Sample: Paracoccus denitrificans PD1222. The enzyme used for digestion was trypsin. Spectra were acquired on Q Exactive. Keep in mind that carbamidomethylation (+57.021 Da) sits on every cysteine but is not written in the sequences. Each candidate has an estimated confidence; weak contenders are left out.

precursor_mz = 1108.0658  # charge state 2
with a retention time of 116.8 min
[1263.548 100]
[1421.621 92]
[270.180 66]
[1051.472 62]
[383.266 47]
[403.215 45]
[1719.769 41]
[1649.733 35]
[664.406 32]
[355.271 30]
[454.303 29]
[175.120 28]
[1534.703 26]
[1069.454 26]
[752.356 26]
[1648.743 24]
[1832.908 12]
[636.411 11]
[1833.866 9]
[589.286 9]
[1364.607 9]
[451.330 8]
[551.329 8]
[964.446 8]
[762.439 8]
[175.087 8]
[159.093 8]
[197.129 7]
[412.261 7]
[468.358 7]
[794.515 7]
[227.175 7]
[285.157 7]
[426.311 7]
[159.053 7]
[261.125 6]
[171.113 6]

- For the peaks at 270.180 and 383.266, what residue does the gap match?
  A residue mass of 113.084, that of leucine or isoleucine (L/I), matches the observed gap of 113.086.

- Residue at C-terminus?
  Arginine, R.

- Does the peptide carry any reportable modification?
  No, there is none to report.

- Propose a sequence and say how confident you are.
  1. IGVLIANLGTPDSPDYWPMR [almost certain]

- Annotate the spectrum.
  159.093 → immonium W
171.113 → b2
175.120 → y1
227.175 → int(LI)
270.180 → b3
285.157 → int(NLG)
355.271 → a4
383.266 → b4
403.215 → y3
589.286 → y4
664.406 → b7-17
752.356 → y5
794.515 → b8
964.446 → y7
1051.472 → y8
1263.548 → y10
1364.607 → y11
1421.621 → y12
1534.703 → y13
1648.743 → y14
1649.733 → y14 M+1
1719.769 → y15

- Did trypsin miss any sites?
  No site was missed.

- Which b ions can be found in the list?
  b2, b3, b4 and b8.